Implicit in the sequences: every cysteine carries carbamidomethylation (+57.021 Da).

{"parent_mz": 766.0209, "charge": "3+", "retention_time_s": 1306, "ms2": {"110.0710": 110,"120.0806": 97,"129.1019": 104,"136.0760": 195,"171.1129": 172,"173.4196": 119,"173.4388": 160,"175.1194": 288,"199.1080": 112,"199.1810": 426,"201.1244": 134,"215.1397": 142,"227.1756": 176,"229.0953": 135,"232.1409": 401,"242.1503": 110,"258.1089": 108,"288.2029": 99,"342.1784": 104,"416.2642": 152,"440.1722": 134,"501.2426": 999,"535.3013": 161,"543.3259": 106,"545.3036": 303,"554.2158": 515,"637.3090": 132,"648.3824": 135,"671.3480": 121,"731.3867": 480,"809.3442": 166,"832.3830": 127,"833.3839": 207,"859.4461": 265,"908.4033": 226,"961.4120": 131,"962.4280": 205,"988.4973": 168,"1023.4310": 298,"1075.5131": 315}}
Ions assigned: b5 at 554.2158 | y5 at 731.3867 | y8 at 1075.5131 | y4 at 545.3036 | b10 at 1023.4310 | y1 at 175.1194 | y6 at 859.4461 | b9 at 908.4033 | int(PT-CO) at 171.1129 | y7 at 988.4973 | b8 at 809.3442 | y3 at 416.2642 | b4 at 440.1722 | y10^2 at 637.3090 | int(PT) at 199.1080 | Imm-H at 110.0710 | int(QI) at 242.1503 | int(EQ) at 258.1089 | y2 at 288.2029
First choice: ACAHNPTGVDPTSEQWEQIR
ID confidence: 0.99
Modified residues: only the fixed ones
Calculated mass: 2295.0338 Da
Cleavages seen: 13 of 19
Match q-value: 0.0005
Cleavage: one end was not made by the enzyme

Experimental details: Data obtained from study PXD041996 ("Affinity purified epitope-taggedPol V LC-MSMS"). Organism of origin: Arabidopsis thaliana. Recorded for this sample: strain: T87 cell line; material: cultured cells; genotype: stably expressing 3xFLAG-10xHis-NRPE1 and GFP; extract: anti-FLAG affinity purified Pol V complex; medium: JPL3 medium. Protease: trypsin. The measurements used Q Exactive as the mass spectrometer and HCD for fragmentation.